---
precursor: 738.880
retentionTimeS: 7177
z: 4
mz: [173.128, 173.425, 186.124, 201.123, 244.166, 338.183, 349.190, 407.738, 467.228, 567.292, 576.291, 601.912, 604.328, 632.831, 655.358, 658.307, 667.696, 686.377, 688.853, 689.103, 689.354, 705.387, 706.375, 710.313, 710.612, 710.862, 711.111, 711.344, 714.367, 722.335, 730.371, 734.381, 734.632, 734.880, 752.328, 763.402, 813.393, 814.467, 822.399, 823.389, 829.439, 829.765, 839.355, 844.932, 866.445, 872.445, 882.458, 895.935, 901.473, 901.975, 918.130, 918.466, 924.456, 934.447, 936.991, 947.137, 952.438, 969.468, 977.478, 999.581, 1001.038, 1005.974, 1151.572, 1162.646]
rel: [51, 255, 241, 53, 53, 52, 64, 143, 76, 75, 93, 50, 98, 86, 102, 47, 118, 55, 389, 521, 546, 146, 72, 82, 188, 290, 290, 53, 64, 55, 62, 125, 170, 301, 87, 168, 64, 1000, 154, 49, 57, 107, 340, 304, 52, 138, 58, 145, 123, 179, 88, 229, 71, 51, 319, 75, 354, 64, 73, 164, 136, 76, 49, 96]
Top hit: LSHENEEIKALYSEFYGKPLSGLAEK
Posterior probability: 99%
Alternatives: none
Monoisotopic mass: 2951.4917 Da
Matched intensity: 87%
Backbone bonds with an ion: 17 of 25
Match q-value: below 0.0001
Protein: [FeFe] hydrogenase, group A (WMQ36_16915, A0ABV1D8E1)
Organism: Enterocloster hominis
Annotated peaks: a2 173.128; internal GK 186.124; b2 201.123; b3 338.183; internal YGK 349.190; y8 2+ 407.738; b4 467.228; b10 2+ 576.291; y6 604.328; b11 2+ 632.831; y12 2+ 655.358; y18 3+ 667.696; y24 4+ 688.853; y24 4+ M+1 689.103; y24 4+ M+2 689.354; y19 3+ 705.387; b6 710.313; y25 4+ 710.612; y25 4+ M+1 710.862; y25 4+ M+2 711.111; b12 2+ 714.367; precursor-H2O 4+ 734.381; precursor-NH3 4+ 734.632; precursor-NH3 4+ M+1 734.880; y14 2+ 763.402; b14-H2O 2+ 813.393; y8 814.467; b14 2+ 822.399; y22 3+ 829.439; b7 839.355; y15 2+ 844.932; y23 3+ 872.445; b15 2+ 895.935; y16 2+ 901.473; y16 2+ M+1 901.975; y24 3+ 918.130; y24 3+ M+1 918.466; y17 2+ 936.991; y25 3+ 947.137; b8 952.438; b16 2+ 977.478; y10 999.581; y18 2+ 1001.038; b17 2+ 1005.974; b10 1151.572; y11 1162.646

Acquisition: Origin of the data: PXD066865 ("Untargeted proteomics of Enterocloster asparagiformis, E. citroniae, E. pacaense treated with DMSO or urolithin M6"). Conditions of this sample: material: cell lysate; treatment: vehicle (DMSO); time: 4 h. Proteins were digested with trypsin. The peptides were measured on Orbitrap Fusion.